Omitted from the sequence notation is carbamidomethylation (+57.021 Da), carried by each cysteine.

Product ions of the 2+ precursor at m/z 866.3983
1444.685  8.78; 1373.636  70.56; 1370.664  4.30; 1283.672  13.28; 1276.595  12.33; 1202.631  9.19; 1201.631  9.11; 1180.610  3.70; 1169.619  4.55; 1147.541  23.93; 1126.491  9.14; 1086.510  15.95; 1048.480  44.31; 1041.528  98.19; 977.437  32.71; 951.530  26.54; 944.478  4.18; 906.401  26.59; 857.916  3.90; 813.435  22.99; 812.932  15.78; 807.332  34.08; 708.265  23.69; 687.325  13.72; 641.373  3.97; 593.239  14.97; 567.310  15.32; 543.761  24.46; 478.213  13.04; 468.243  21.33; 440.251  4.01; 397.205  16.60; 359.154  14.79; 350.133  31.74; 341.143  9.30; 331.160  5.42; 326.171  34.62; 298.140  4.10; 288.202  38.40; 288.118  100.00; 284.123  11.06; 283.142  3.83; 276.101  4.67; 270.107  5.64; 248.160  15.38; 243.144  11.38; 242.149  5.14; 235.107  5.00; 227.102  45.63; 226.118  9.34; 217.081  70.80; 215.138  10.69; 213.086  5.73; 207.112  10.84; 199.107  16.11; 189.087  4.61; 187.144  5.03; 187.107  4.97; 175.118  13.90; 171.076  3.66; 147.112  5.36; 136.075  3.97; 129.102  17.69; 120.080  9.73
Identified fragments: y1-H2O at 129.102 | y1 at 147.112 | a2 at 189.087 | int PE-CO at 199.107 | b2 at 217.081 | int PE at 227.102 | int VAA at 242.149 | y2 at 248.160 | b3-H2O at 270.107 | b3 at 288.118 | int APE at 298.140 | int PEV at 326.171 | a4 at 331.160 | b4-H2O at 341.143 | b4 at 359.154 | int APEV at 397.205 | int PEVAA at 468.243 | y4 at 478.213 | int PEVAAV at 567.310 | y5 at 593.239 | y13 2+ at 687.325 | y6 at 708.265 | y7 at 807.332 | y8 at 906.401 | y9 at 977.437 | y10 at 1048.480 | y11 at 1147.541 | y12 at 1276.595 | y13 at 1373.636 | y14 at 1444.685
ID: TDAAPEVAAVVDDDDTK 0.99
Modified residues: none
Calculated mass: 1730.7847 Da
Intensity explained: 61%
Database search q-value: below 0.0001
From protein: Uncharacterized protein (PANT1444_LOCUS7635, A0A7S0EGB2)
Protein positions: 101-117
Protein's organism: Phaeocystis antarctica
Residues the ladder does not order: T1-D2
Apparently also in the isolation window: SFDVNKPGQEVQDLR [z=2] - y1 at 175.118 | b2 at 235.107 | y2 at 288.202 | b3 at 350.133 | y8 at 944.478 | y9 at 1041.528 | y10 at 1169.619 | y11 at 1283.672

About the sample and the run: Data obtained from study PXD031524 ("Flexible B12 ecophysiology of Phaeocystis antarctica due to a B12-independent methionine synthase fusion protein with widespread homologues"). The sample derives from Phaeocystis antarctica. Cleavage enzyme: trypsin. MS used: Q Exactive.